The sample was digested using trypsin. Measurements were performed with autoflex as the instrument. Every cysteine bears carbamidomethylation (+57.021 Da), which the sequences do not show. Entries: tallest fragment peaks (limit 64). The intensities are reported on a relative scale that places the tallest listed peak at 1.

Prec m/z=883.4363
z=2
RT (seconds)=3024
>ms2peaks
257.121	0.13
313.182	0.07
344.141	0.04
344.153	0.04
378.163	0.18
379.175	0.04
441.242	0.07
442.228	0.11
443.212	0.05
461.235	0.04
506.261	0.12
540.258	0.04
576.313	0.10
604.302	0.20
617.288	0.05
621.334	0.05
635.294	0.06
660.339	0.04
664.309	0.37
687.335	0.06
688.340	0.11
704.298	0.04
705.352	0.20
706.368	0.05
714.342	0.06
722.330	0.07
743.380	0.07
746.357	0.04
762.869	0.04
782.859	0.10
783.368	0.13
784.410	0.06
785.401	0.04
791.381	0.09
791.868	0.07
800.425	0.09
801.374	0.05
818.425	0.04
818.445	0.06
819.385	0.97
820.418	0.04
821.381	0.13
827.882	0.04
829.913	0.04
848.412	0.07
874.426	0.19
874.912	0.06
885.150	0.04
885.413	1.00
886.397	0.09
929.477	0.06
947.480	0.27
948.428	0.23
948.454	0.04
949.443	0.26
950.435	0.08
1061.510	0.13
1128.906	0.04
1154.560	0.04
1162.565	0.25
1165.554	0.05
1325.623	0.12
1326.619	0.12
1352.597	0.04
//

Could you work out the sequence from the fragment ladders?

Charge 2+ and m/z 883.4363 put the neutral mass of the precursor at 1764.858 Da.

y ladder (C-terminus first), start = water + proton (19.018):
y(n) 378.163: +359.145 = residues left unassigned
y(n) 506.261: +128.098 = K
y(n) 635.294: +129.033 = E
y(n) 722.330: +87.036 = S
y(n) 819.385: +97.055 = P
y(n) 948.428: +129.043 = E
y(n) 1061.510: +113.082 = L/I
y(n) 1162.565: +101.055 = T
y(n) 1325.623: +163.058 = Y
What remains between the final y ion and the whole peptide (MH+)? 440.24 = residues left unassigned

b series from the N-terminal end, starting value H+ (1.007):
b(n) 313.182: +312.175 = residues left unassigned
b(n) 441.242: +128.060 = Q
b(n) 604.302: +163.060 = Y
b(n) 705.352: +101.050 = T
b(n) 818.445: +113.093 = L/I
b(n) 947.480: +129.035 = E

Together the steps give {312.175}QYTLEPSEK{359.145}, with each open stretch written as its mass. Read L as L or I.

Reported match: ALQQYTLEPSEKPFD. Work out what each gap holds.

312.175: ALQ, 312.180 by calculation
359.145: PFD, 359.148 by calculation
Its calculated mass is 1764.857 Da, and the precursor gives 1764.858.

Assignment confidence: confident
Fragment annotation: 378.163: y3 | 506.261: y4 | 635.294: y5 | 722.330: y6 | 819.385: y7 | 948.428: y8 | 1061.510: y9 | 1162.565: y10 | 1325.623: y11 | 791.381: y13²⁺ | 313.182: b3 | 441.242: b4 | 604.302: b5 | 705.352: b6 | 818.445: b7 | 947.480: b8 | 743.380: b13²⁺ | 617.288: y5-H2O | 801.374: y7-H2O | 782.859: y13-NH3²⁺ | 687.335: b6-H2O | 688.340: b6-NH3 | 800.425: b7-H2O | 929.477: b8-H2O | 576.313: a5 | 874.426: precursor-H2O²⁺ | 874.912: precursor-NH3²⁺ | 442.228: int. PSEK | 783.368: y13-NH3²⁺ isotope | 1326.619: y11 isotope